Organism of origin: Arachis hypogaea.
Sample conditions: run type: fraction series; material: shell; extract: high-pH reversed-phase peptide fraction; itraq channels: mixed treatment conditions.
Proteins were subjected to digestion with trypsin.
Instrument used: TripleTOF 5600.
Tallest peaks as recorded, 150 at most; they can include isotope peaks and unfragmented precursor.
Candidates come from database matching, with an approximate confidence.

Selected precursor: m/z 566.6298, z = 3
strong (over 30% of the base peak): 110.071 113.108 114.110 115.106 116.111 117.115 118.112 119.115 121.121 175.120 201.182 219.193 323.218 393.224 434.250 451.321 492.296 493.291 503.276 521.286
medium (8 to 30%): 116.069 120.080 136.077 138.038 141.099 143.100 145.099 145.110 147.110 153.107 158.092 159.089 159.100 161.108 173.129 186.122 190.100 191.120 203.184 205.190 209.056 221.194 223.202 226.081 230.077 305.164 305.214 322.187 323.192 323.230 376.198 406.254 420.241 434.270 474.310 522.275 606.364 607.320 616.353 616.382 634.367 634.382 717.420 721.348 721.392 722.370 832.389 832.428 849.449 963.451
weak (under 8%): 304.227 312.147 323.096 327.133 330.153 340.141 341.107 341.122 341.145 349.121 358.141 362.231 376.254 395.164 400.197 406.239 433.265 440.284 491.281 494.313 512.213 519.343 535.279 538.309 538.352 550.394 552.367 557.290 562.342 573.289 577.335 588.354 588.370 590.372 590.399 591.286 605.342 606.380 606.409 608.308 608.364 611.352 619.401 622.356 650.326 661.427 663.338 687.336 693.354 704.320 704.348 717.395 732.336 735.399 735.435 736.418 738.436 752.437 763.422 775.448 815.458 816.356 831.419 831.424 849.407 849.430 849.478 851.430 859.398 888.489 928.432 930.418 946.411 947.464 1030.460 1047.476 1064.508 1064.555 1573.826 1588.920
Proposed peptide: (itraq8)-ESITNQNDVAFR
Estimated confidence: 0.99
Monoisotopic mass: 1696.8687 Da; Error: -0.7 ppm; Cleavages seen: 11 of 11; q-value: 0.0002; From protein: Protein kinase domain-containing protein (Ahy_A07g034302, A0A445CBV1); Position in protein: 5-16; Precursor neutral mass: 1696.868 Da; Order not shown by the fragments: none
Explained peaks: 175.120: y1, 322.187: y2, 393.224: y3, 492.296: y4, 607.320: y5, 721.348: y6, 849.430: y7, 963.451: y8, 1064.508: y9, 434.250: b1, 521.286: b2, 634.367: b3, 849.449: b5, 158.092: y1-NH3, 305.164: y2-NH3, 376.198: y3-NH3, 704.348: y6-NH3, 831.424: y7-H2O, 832.389: y7-NH3, 1047.476: y9-NH3, 503.276: b2-H2O, 616.353: b3-H2O, 717.420: b4-H2O, 832.428: b5-NH3, 406.254: a1, 493.291: a2, 606.380: a3, 230.077: internal ND, 305.214: tag ion, 113.108: reporter, 114.110: reporter, 115.106: reporter, 116.111: reporter, 117.115: reporter, 118.112: reporter, 119.115: reporter, 121.121: reporter